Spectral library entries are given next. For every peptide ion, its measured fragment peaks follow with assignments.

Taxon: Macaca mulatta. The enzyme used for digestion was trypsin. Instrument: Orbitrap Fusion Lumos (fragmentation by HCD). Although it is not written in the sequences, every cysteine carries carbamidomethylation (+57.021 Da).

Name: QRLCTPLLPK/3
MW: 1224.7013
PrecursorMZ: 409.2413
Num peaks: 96
112.087 4 imm(R-NH3)
115.087 4
116.007 2
116.016 7
116.071 5
120.081 3
125.071 4
129.102 26 y1-H2O
130.064 4
130.086 8 y1-NH3
132.081 3
133.043 10 imm(C(cam))
136.076 4
143.082 2
147.113 20 y1
158.092 7
159.092 7
170.060 7
171.077 4
175.119 54
178.210 20
178.228 4
183.149 20
200.453 3
207.113 23
211.144 30
226.156 15 y2-H2O
234.141 6
235.108 14
244.137 5
244.166 100 y2
245.596 8
256.642 6
257.135 6
265.648 12
267.153 4 b2-H2O
268.141 18 b2-NH3
272.173 8
276.150 7
276.956 3
284.197 13 y5++
285.167 11 b2
298.649 3
301.676 5
305.162 6
307.167 4
310.185 5
312.195 3 TPL internal
322.145 4
324.188 5
324.230 12 PLL internal
330.132 7
344.176 4
353.228 6
357.251 22 y3
359.136 3
359.232 3
374.183 7
378.688 3
379.211 5
381.227 16 b3-NH3
385.173 7
385.257 3
385.667 29
392.194 14
394.179 21
398.253 22 b3
400.672 13
449.039 3
450.244 5
467.274 19
470.336 9 y4
483.522 3
490.191 4
513.261 8
530.290 5 a4
541.258 9 b4-NH3
558.285 18 b4
567.389 28 y5
587.308 5
598.287 7
614.310 4
615.305 6
631.340 12
632.333 4
641.322 5 b5-H2O
642.307 5 b5-NH3
659.255 22
689.267 6
760.446 4
800.427 7
824.446 5
852.458 6
853.445 3
937.519 5
965.535 3 b8-NH3
Assignment confidence: 0.99

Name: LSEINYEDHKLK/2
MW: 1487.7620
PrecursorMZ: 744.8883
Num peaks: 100
129.102 13 y1-H2O
130.086 7 y1-NH3
143.118 10
147.112 16 y1
171.112 3
173.128 14 a2
178.207 10
183.112 20 b2-H2O
197.128 7
199.071 8 SE-H2O internal
201.123 21 b2
215.139 9
217.082 12 SE internal
228.134 6 IN internal
242.186 4 y2-H2O
260.197 18 y2
266.161 10 HK internal
284.162 5
299.172 5
302.171 3 a3
312.156 65 b3-H2O
330.166 50 b3
339.168 4
356.194 4
363.201 5
381.189 3 DHK internal
388.293 11 y3
397.247 3
415.256 12
442.243 11
444.210 4 SEIN internal
507.344 4 y4-H2O
510.233 5 EDHK internal
523.768 6 y8++
525.352 33 y4
540.268 6 b5-NH3
557.293 5 b5
571.301 5 y9-H2O++
580.310 13 y9++
607.276 5
623.317 4
627.313 3
635.826 10 y10-H2O++
640.380 17 y5
644.833 12 y10++
659.245 5
668.338 3
671.838 3 b11++
672.336 4 b11++ iso1
673.294 6
679.339 7 y11-H2O++
679.840 9 y11-NH3++
688.347 26 y11++
693.343 3
725.396 24
727.383 8
735.884 24 parent-H2O++
751.410 6 y6-H2O
769.423 27 y6
786.377 6
787.342 16
853.455 11
854.868 5
881.437 3
882.417 5
883.395 6
889.948 6
900.422 17
914.482 4 y7-H2O
929.479 4
932.485 41 y7
937.969 6
938.474 18
954.498 3
964.429 4 b8
966.985 14
967.972 4
1011.485 3
1013.504 5
1028.519 9 y8-H2O
1029.498 22 y8-NH3
1046.528 100 y8
1057.495 6
1101.490 4 b9
1116.497 5
1141.594 4 y9-H2O
1142.571 9
1159.610 33 y9
1212.556 3 b10-NH3
1229.582 15 b10
1238.604 4
1239.622 5
1270.645 4 y10-H2O
1288.654 17 y10
1324.636 4
1336.679 3
1342.666 6 b11
1358.660 3 y11-NH3
1375.689 14 y11
1479.718 3
Assignment confidence: 0.99

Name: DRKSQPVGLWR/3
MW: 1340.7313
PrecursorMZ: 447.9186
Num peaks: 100
126.079 3
130.065 2
136.076 4
158.092 2 y1-NH3
159.092 6 imm(W)
169.134 17
175.119 14 y1
178.202 7
178.221 11
195.113 4
197.129 5
206.887 2
209.093 3
246.807 17
252.649 4
254.868 4
255.109 7 b2-NH3
260.863 2
262.802 5
263.143 3
263.810 4
272.136 8 b2
276.647 2
277.142 4
278.872 20
280.814 7
280.868 11
285.655 4
290.646 5
290.799 2
291.804 3
293.818 7
295.815 9
296.879 2
298.823 5
299.650 4 b5-NH3++
301.173 6
307.801 33
308.166 3 b5++
313.825 8
318.793 12
324.804 3
325.811 35
326.804 8
334.181 3
334.788 15
335.796 29
339.175 4
341.804 3
342.697 4
342.814 8
344.173 7 y2-NH3
344.809 17
347.685 5 b6-H2O++
348.180 3 b6-NH3++
351.804 3
352.798 100
354.796 41
356.690 10 b6++
361.199 7 y2
362.026 5
363.802 2
364.216 12 y6++
369.802 3
370.809 29
371.798 66
372.804 73
374.710 2
383.715 16
387.807 5
389.807 29
390.863 4
392.228 24
400.231 4 b3
406.083 3
406.223 3 b7++
407.814 7
417.729 4
419.753 3
420.785 5
429.770 4
435.738 13
438.797 6
442.243 3 parent-NH3+++
474.284 6 y3
483.271 2
487.263 4 b4
504.290 4
511.263 8
514.278 4 y4-NH3
517.306 3
531.305 96 y4
570.297 2
587.329 8 a5
598.299 4 b5-NH3
615.322 26 b5
630.372 23 y5
714.395 4
727.426 41 y6
840.864 3
Assignment confidence: 0.99

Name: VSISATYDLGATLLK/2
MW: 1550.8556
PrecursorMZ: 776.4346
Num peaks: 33
136.076 10 imm(Y)
136.741 7
141.118 8
146.321 8
159.112 8 a2
160.428 7
173.129 23 SI-CO internal
178.217 100
185.269 10
187.107 19 b2
201.124 16 SI internal
226.118 26
239.074 9
254.150 11
260.197 11 y2
282.181 18 b3-H2O
327.170 11
355.202 11
598.254 10
602.388 16 y6
631.981 22
715.470 17 y7
758.389 36
830.499 37 y8
840.496 60
953.594 15
993.564 48 y9
1094.614 51 y10
1165.650 41 y11
1225.830 11
1234.660 15 y12-H2O
1252.676 65 y12
1325.659 11
Assignment confidence: 0.99

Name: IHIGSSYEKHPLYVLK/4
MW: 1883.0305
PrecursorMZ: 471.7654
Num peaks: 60
156.898 4
157.134 15
166.061 33
171.113 6 IG internal
175.119 8
178.209 29
183.150 15 PL-CO internal
211.143 9 PL internal
223.156 35 a2
231.124 19
234.124 30
240.134 8
251.151 100 b2
254.155 6
255.148 13
260.198 31 y2
263.141 12 YV internal
336.169 6
359.270 17 y3
364.235 24 b3
366.738 36 y6++
374.205 8
376.225 8 y9+++
395.205 8 EKH internal
397.177 7
407.884 11
408.221 11
417.255 6
428.262 8
435.269 7 y7++
436.278 6
443.495 23 y15++++
443.747 25 y15++++ iso1
445.580 8
454.284 13
508.290 9 b5
509.280 8
511.250 25
522.249 10
522.331 32 y4
545.325 7
554.829 10 y9-H2O++
563.831 7 y9++
567.794 10 b10-H2O++
577.308 11 b6-H2O
590.995 8 y15+++
591.329 13 y15+++ iso1
635.413 14 y5
645.370 10 y10++
706.862 8
732.469 47 y6
756.389 9
758.450 26
760.914 26 y13++
771.345 26
774.353 8
844.440 9
869.524 17 y7
884.437 25
1261.622 9
Assignment confidence: 0.99